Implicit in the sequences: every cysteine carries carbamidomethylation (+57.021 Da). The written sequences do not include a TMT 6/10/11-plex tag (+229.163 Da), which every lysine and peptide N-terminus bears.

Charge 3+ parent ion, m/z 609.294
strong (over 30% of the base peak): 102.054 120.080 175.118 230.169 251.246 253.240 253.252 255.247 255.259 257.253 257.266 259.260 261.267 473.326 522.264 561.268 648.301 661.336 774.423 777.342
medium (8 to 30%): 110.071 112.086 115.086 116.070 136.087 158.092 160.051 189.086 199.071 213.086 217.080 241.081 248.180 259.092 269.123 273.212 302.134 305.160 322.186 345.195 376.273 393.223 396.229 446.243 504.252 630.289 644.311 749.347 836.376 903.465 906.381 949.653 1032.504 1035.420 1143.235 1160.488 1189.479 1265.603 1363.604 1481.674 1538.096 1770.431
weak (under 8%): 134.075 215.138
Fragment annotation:
175.12 → y_1 +R
322.19 → y_2 +F
393.22 → y_3 +A
522.26 → y_4 +E
396.23 → y_6++ +LR
1265.60 → y_10
1481.67 → y_12 +TD
345.20 → b_1 +D
446.24 → b_2 +T
561.27 → b_3 +D
648.30 → b_4 +S
777.34 → b_5 +E
906.38 → b_6 +E
1035.42 → b_7 +E
158.09 → y_1-NH3
305.16 → y_2-NH3
504.25 → y_4-H2O
661.34 → y_5-NH3
774.42 → y_6-NH3
903.47 → y_7-NH3
1032.50 → y_8-NH3
1363.60 → y_11-NH3
630.29 → b_4-H2O
749.35 → a_5
189.09 → internal TD-CO
199.07 → internal TD-H2O
217.08 → internal TD
241.08 → internal EE-H2O
259.09 → internal EE
102.05 → imm(E)
112.09 → imm(R-NH3)
120.08 → imm(F)
230.17 → whole tag
Top candidate: DTDSEEELREAFR
Certainty: possible, 50%
Close rivals: DTDSEEEIREAFR - possible, 50%
Measured neutral mass: 1824.860 Da

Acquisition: Source species: Mytilus galloprovincialis. Sample details: material: oocytes; multiplexed conditions: seawater control, DMSO 1.5 M, ethylene glycol 1.5 M, each cryoprotectant with flash freezing or monitored slow freezing; fraction: 1. Digestion enzyme: trypsin. The instrument used was LTQ Orbitrap Elite.